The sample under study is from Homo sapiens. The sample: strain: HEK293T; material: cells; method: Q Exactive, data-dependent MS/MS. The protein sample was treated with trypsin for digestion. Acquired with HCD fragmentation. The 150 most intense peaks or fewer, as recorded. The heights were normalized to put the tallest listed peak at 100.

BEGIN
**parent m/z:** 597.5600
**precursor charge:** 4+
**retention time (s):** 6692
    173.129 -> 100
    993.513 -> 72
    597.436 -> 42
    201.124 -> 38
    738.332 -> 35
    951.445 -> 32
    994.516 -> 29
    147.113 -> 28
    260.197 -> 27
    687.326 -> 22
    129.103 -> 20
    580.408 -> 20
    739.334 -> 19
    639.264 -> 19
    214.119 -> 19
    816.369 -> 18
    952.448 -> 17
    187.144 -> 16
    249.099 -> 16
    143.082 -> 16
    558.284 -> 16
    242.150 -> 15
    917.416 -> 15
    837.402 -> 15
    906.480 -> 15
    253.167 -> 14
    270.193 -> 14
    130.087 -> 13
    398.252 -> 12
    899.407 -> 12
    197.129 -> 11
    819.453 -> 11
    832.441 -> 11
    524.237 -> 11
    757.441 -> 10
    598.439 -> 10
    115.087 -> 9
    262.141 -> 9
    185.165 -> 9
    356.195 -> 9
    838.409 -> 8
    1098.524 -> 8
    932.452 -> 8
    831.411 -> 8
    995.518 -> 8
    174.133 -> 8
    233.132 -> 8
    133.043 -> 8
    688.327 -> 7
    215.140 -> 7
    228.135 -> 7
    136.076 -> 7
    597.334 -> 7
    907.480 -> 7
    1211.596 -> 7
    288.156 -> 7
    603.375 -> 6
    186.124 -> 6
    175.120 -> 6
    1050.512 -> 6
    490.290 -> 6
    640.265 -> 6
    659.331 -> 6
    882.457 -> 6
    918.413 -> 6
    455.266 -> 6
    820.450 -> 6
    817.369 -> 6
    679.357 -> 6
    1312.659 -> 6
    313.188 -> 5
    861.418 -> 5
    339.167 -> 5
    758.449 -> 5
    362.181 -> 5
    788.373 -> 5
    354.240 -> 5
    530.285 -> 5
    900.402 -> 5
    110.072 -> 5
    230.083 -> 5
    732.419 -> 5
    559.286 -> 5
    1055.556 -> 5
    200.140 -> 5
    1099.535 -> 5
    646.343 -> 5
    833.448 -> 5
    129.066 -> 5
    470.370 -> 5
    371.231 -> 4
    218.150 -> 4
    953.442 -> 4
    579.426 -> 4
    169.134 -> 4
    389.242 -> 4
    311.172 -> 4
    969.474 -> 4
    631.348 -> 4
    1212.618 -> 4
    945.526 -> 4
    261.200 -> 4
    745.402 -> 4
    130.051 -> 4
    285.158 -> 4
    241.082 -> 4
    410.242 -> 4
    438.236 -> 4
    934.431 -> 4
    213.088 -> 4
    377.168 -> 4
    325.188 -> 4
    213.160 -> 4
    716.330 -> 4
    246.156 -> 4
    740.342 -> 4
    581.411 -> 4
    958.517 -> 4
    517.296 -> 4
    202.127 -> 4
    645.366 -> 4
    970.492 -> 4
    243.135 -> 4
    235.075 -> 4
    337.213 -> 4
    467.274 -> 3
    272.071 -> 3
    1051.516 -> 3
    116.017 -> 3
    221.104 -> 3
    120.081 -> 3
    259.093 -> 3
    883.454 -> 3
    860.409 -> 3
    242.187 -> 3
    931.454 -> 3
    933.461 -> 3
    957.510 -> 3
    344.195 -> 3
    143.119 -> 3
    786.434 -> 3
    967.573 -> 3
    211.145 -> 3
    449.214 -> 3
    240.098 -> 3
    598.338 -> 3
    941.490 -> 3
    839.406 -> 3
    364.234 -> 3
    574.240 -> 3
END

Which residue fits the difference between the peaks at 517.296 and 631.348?
For a gap of 114.052, the match is asparagine (N), with residue mass 114.043.

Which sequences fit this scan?
LRQC[Carbamidomethyl]EETIEQLRAENQELK
P(correct): 0.90
Next best: nothing close

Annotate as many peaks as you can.
y1-H2O at 129.103, y1-NH3 at 130.087, immonium C(cam) at 133.043, y1 at 147.113, y2-H2O at 242.187, b2-NH3 at 253.167, y2 at 260.197, y2 isotope at 261.200, b2 at 270.193, y3-H2O at 371.231, y3 at 389.242, b3 at 398.252, y4 at 517.296, a4 at 530.285, b4 at 558.284, b4 isotope at 559.286, int(RQC[Carbamidomethyl]E) at 574.240, y5 at 631.348, a5 at 659.331, y11++ at 679.357, b5 at 687.326, b5 isotope at 688.327, a6 at 788.373, b6 at 816.369, b6 isotope at 817.369, b7-H2O at 899.407, b7-H2O isotope at 900.402, b7 at 917.416, b7 isotope at 918.413, y8-NH3 at 970.492, y17-H2O++ at 1050.512

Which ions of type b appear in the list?
b2, b3, b4, b5, b6 and b7.

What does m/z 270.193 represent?
m/z 270.193 is assigned as b2, that is, the first 2 residues (LR), charge 1+.

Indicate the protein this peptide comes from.
Zinc finger CCHC domain-containing protein 8 (ZCCHC8, Q6NZY4), residues 53 to 71.